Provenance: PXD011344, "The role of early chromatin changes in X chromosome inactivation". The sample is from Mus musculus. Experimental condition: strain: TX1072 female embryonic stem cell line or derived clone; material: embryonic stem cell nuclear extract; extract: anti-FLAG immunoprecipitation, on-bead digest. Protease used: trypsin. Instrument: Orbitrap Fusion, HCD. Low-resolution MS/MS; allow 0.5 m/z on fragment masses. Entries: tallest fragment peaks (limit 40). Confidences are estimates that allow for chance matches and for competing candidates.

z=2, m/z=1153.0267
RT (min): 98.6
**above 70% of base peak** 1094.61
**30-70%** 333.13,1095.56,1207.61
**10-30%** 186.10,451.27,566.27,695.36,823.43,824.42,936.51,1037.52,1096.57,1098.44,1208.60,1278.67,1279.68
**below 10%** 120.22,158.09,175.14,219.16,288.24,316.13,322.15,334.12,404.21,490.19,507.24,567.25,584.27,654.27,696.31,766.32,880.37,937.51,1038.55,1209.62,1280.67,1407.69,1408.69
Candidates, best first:
  NAFACFDEEAIGTIQEDYLR | confident
Precursor error: +0.9 ppm; Intensity explained: 92%; Bonds covered: 17 of 19; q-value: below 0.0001; Residues whose order the peaks leave open: N1-A2, D7-E8
Peak assignments: 120.22 immonium F | 158.09 a2 or y1-NH3 | 175.14 y1 | 186.10 b2 | 288.24 y2 | 316.13 b3-NH3 | 333.13 b3 | 404.21 b4 | 451.27 y3 | 490.19 b5-NH3 | 507.24 b5 | 566.27 y4 | 567.25 y4 M+1 | 654.27 b6 | 695.36 y5 | 696.31 y5 M+1 | 823.43 y6 | 824.42 y6 M+1 | 880.37 b8-H2O | 936.51 y7 | 937.51 y7 M+1 | 1037.52 y8 | 1038.55 y8 M+1 | 1094.61 y9 | 1095.56 y9 M+1 | 1098.44 b10 | 1207.61 y10 | 1208.60 y10 M+1 | 1278.67 y11 | 1279.68 y11 M+1 | 1407.69 y12 | 1408.69 y12 M+1